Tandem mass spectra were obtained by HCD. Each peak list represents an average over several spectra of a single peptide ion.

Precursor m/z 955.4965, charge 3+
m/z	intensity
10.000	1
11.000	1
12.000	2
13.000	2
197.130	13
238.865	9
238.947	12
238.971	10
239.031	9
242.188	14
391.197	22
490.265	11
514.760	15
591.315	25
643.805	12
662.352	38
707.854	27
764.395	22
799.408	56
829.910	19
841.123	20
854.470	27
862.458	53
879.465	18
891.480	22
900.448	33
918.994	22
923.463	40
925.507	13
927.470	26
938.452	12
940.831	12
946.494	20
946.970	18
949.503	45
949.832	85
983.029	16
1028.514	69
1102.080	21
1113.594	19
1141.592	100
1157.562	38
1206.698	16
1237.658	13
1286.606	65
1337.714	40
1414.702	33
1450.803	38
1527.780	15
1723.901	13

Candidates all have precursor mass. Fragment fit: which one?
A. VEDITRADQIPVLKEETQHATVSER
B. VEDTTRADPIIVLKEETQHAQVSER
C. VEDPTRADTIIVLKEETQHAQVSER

VEDITRADQIPVLKEETQHATVSER, option A. Matched fragment ions of the b and y series: 26 for A, 3 for B and 3 for C.

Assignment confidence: 99%
What each peak is:
  1141.592 b(10)+
  949.832 parent-NH3+++
  1028.514 b(9)+
  1286.606 y(11)+
  799.408 y(7)+
  862.458 y(15)++
  949.503 parent-H2O+++
  1337.714 b(12)+
  1450.803 b(13)+
  662.352 y(6)+
  1157.562 y(10)+
  900.448 b(8)+
  1414.702 y(12)+
  854.470 b(15)++
  707.854 y(12)++
  927.470 y(8)+
  591.315 y(5)+
  764.395 y(13)++
  918.994 b(16)++
  391.197 y(3)+
  1102.080 b(19)++
  841.123 y(22)+++
  1113.594 a(10)+
  879.465 y(23)+++
  983.029 y(17)++
  1527.780 y(13)+
  514.760 b(9)++
  242.188 int LK
  197.130 int PV
  1237.658 b(22)++
  1723.901 y(15)+
  643.805 y(11)++
  490.265 y(4)+